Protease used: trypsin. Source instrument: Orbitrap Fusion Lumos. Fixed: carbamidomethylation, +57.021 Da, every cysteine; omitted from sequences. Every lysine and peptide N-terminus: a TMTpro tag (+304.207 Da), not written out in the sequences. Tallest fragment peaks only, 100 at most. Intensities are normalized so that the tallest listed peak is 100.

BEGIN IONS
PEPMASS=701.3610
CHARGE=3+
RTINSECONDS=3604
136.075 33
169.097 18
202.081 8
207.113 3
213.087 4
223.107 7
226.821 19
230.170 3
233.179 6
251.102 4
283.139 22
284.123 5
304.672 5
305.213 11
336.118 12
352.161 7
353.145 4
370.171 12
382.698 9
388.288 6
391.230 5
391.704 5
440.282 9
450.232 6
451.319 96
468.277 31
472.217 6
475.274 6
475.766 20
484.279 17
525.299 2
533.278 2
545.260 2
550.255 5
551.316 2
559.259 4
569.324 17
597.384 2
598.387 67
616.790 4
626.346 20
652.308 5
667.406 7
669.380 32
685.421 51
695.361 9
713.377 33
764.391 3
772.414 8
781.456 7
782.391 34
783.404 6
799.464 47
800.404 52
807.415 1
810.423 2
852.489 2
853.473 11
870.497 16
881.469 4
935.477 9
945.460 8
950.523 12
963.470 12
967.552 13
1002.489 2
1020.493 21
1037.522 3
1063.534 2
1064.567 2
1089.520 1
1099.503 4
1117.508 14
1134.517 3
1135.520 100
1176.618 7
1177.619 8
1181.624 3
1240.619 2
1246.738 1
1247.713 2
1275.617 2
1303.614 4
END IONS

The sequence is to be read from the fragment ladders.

The precursor is at m/z 701.3610, its charge is 3+, and its neutral mass is 2101.061 Da.

y ions in order from the C-terminus, measured from water plus a proton (19.018):
y1 451.319: +432.301 = K(+304.21)
y2 598.387: +147.068 = F
y3 685.421: +87.034 = S
y4 799.464: +114.043 = N
y5 870.497: +71.033 = A
y6 967.552: +97.055 = P
Remaining mass between the last y ion and MH+: 1134.52 = an unassigned stretch

Here is the b series, read from the N-terminus and starting from a proton (1.007):
b1 468.277: +467.270 = Y with the terminal +304.21
b2 569.324: +101.047 = T
b3 626.346: +57.022 = G
b4 713.377: +87.031 = S
b5 800.404: +87.027 = S
b6 963.470: +163.066 = Y
b7 1020.493: +57.023 = G
b8 1135.520: +115.027 = D
b10 1303.614: +168.094 = a gap that may be A + P (this step gives no order)

YTGSSYGDPANSFK matches; calculated mass 2101.061 Da.

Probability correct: 99%
Ions assigned: {"y1+ +K": 451.319, "y2+ +F": 598.387, "y3+ +S": 685.421, "y4+ +N": 799.464, "y5+ +A": 870.497, "y6+ +P": 967.552, "y6++": 484.279, "b1+ +Y": 468.277, "b2+ +T": 569.324, "b3+ +G": 626.346, "b4+ +S": 713.377, "b5+ +S": 800.404, "b6+ +Y": 963.470, "b7+ +G": 1020.493, "b8+ +D": 1135.520, "b10+ +PA": 1303.614, "y3-H2O+": 667.406, "y4-H2O+": 781.456, "y4-H2O++": 391.230, "y5-H2O+": 852.489, "y5-NH3+": 853.473, "y6-NH3+": 950.523, "y6-H2O++": 475.274, "y6-NH3++": 475.766, "y7-H2O+": 1064.567, "y7-NH3++": 533.278, "b2-H2O+": 551.316, "b5-H2O+": 782.391, "b6-H2O+": 945.460, "b7-H2O+": 1002.489, "b8-H2O+": 1117.508, "a1+": 440.282, "a5+": 772.414, "a6+": 935.477, "a10+": 1275.617, "internal-PA": 169.097, "internal-NS": 202.081, "internal-DP": 213.087, "internal-SY-CO": 223.107, "internal-SY": 251.102, "internal-PAN": 283.139, "internal-DPA": 284.123, "internal-YGD": 336.118, "internal-PANS": 370.171, "imm. Y": 136.075, "intact tag": 305.213}